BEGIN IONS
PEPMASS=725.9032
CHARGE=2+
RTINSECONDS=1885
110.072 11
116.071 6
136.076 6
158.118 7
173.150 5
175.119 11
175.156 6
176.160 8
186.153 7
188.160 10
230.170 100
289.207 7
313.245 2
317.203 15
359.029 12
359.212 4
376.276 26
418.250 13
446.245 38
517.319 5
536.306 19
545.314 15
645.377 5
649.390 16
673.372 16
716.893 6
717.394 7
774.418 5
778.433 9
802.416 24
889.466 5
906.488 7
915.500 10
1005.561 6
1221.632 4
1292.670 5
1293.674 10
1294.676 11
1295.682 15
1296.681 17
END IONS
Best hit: (tmt)-SEVQELC(cam)K(tmt)
Probability correct: 99%
Mods: a TMT 6/10/11-plex tag on the N-terminus, carbamidomethylation on C7 and a TMT 6/10/11-plex tag on K8
Chemical formula: C56[13C]8H109N13[15N]2O20S
Monoisotopic mass: 1449.7903 Da
Precursor error: +1.1 ppm
Bond coverage: 7 of 7
Termini: one end was not made by the enzyme
Residues the ladder does not order: none
Fragment assignments:
  230.170 whole tag
  446.245 b2
  376.276 y1
  802.416 b5
  536.306 y2
  649.390 y3
  673.372 b4
  545.314 b3
  317.203 b1
  418.250 a2
  915.500 b6
  778.433 y4
  717.394 prec-NH3²⁺
  289.207 a1
  906.488 y5
  1005.561 y6
  716.893 prec-H2O²⁺
  517.319 a3
  774.418 a5
  645.377 a4
  889.466 y5-NH3

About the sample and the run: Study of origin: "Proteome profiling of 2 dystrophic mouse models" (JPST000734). The material is from Mus musculus. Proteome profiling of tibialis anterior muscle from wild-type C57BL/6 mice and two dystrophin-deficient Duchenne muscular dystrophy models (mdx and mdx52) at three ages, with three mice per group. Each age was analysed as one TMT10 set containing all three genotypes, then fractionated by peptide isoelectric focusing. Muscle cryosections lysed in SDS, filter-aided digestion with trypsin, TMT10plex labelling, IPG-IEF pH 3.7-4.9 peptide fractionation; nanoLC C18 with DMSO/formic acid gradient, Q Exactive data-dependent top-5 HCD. Sample conditions: strain: C57BL/6 background; material: tibialis anterior muscle; health: mixed: healthy and Duchenne muscular dystrophy models; time: 80 weeks of age; multiplexed genotypes: wild type, mdx, mdx52 (3 mice each); fraction: IEF fraction 46. The peptides result from digestion with trypsin. Instrument: Q Exactive (fragmentation by HCD).